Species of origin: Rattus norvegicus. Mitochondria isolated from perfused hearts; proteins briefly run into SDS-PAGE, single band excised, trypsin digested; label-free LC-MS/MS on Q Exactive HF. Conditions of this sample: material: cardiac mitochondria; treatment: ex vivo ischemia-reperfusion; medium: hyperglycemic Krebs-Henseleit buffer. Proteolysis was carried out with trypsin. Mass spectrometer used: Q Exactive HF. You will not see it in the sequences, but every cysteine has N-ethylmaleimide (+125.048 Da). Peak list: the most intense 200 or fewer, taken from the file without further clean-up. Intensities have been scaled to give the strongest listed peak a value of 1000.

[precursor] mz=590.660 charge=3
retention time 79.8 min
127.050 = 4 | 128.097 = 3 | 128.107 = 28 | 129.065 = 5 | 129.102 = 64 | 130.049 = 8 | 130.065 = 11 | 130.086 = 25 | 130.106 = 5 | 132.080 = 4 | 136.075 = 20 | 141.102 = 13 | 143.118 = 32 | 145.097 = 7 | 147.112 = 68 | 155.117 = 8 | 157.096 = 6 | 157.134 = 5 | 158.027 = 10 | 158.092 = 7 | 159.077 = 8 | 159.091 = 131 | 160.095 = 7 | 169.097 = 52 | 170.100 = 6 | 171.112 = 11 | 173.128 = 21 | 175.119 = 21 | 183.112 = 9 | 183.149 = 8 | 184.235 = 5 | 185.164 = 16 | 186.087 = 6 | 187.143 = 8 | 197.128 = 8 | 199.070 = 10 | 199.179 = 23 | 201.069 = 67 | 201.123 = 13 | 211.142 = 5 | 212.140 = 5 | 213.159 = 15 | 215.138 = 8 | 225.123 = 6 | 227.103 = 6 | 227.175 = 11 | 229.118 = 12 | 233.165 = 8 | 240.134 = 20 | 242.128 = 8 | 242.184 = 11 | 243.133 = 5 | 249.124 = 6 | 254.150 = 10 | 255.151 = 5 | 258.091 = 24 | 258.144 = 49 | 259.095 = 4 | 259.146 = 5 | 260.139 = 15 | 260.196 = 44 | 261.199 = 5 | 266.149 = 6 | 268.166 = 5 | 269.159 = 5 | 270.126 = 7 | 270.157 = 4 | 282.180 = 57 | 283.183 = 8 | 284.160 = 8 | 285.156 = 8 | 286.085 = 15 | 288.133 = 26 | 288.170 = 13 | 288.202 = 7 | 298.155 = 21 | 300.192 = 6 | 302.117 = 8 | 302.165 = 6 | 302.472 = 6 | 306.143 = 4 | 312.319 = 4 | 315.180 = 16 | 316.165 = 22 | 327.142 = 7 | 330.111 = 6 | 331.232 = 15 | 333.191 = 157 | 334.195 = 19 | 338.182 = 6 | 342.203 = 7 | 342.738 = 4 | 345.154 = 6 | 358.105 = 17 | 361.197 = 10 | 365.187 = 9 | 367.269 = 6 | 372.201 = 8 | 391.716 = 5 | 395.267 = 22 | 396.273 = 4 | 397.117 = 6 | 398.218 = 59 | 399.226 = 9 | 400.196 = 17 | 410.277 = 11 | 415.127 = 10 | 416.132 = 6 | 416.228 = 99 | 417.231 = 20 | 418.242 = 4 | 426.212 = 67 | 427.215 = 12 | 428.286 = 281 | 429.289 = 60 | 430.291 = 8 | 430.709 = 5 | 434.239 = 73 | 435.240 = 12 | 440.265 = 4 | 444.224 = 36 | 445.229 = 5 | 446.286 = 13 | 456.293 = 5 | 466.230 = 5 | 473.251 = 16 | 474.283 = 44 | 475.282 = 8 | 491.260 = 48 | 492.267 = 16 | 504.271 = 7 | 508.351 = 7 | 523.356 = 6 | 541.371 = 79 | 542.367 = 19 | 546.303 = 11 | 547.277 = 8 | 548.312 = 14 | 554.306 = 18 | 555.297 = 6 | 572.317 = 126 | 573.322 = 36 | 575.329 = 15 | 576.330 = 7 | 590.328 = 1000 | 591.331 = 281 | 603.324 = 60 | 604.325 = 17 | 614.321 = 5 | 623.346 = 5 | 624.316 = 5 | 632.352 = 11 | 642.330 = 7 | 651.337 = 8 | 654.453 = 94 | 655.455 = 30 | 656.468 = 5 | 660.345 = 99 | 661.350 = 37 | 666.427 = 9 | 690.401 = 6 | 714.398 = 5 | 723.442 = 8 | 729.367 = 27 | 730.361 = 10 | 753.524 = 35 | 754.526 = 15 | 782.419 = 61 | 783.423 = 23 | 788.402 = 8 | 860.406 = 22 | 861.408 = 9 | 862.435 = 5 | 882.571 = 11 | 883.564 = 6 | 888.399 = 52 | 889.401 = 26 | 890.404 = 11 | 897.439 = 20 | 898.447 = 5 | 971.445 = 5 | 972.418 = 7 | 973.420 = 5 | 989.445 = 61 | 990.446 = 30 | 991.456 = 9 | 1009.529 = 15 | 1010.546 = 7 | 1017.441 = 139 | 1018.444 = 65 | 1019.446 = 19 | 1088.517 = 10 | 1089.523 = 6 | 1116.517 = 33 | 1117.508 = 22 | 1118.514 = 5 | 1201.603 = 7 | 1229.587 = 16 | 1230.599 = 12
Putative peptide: RFGLEGCEVLIPALK
Confidence in the match: 0.99
Other contenders: none close
Modifications: only the fixed ones; Chemical formula: C81H132N20O22S; Theoretical neutral mass: 1768.9546 Da; Intensity explained: 34%; Backbone bonds with an ion: 12 of 14; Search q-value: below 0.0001; Observed mass: 1768.958 Da
Interpreted peaks: 129.102 [y1-H2O+], 130.086 [y1-NH3+], 147.112 [y1+], 242.184 [y2-H2O+], 260.196 [y2+], 261.199 [y2+ 13C], 282.180 [IPA internal], 283.183 [IPA internal 13C], 302.165 [b5++], 331.232 [y3+], 342.203 [EVL internal], 361.197 [b3+], 395.267 [LIPA internal], 396.273 [LIPA internal 13C], 397.117 [EGC-H2O internal], 410.277 [y4-H2O+], 415.127 [EGC internal], 416.132 [EGC internal 13C], 428.286 [y4+], 429.289 [y4+ 13C], 430.291 [y4+ 13C2], 446.286 [a4+], 474.283 [b4+], 475.282 [b4+ 13C], 541.371 [y5+], 575.329 [a5+], 576.330 [a5+ 13C], 603.324 [b5+], 604.325 [b5+ 13C], 632.352 [a6+], 642.330 [b6-H2O+], 654.453 [y6+], 655.455 [y6+ 13C], 660.345 [b6+], 661.350 [b6+ 13C], 753.524 [y7+], 754.526 [y7+ 13C], 860.406 [a7+], 861.408 [a7+ 13C], 882.571 [y8+], 888.399 [b7+], 889.401 [b7+ 13C], 890.404 [b7+ 13C2], 989.445 [a8+], 990.446 [a8+ 13C], 991.456 [a8+ 13C2], 1017.441 [b8+], 1018.444 [b8+ 13C], 1019.446 [b8+ 13C2], 1088.517 [a9+], 1089.523 [a9+ 13C], 1116.517 [b9+], 1201.603 [a10+], 1229.587 [b10+], 1230.599 [b10+ 13C]